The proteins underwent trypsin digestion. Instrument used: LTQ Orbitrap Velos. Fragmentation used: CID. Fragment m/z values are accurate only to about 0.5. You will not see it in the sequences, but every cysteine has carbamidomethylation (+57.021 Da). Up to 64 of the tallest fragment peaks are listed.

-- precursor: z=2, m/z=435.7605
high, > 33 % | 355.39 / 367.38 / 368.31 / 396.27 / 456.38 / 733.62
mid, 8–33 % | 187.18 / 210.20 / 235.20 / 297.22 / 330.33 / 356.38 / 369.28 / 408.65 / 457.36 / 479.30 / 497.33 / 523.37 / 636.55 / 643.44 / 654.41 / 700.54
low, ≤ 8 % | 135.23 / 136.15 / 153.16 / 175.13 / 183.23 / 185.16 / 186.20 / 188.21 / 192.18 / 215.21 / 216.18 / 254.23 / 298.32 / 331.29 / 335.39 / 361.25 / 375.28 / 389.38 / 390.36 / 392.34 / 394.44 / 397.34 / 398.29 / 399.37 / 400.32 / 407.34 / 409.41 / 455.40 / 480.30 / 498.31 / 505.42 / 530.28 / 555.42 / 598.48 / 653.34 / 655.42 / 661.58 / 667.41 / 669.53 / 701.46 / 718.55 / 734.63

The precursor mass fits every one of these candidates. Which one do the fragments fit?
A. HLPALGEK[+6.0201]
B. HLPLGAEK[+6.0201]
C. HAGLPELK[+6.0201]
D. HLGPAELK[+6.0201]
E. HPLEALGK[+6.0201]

Option E: HPLEALGK[+6.0201]. Number of matched b and y ions: 6 for A, 5 for B, 5 for C, 4 for D and 11 for E.

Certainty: confident
Peak assignments: 733.62 is y7, 367.38 is y7²⁺, 330.33 is b3-H2O, 235.20 is b2, 523.37 is y5, 636.55 is y6, 643.44 is b6-H2O, 210.20 is y2, 700.54 is b7-H2O, 734.63 is y7 isotope, 192.18 is y2-H2O, 135.23 is y1-H2O, 718.55 is b7, 394.44 is y4, 153.16 is y1, 530.28 is b5-H2O, 661.58 is b6, 505.42 is y5-H2O, 701.46 is b7-H2O isotope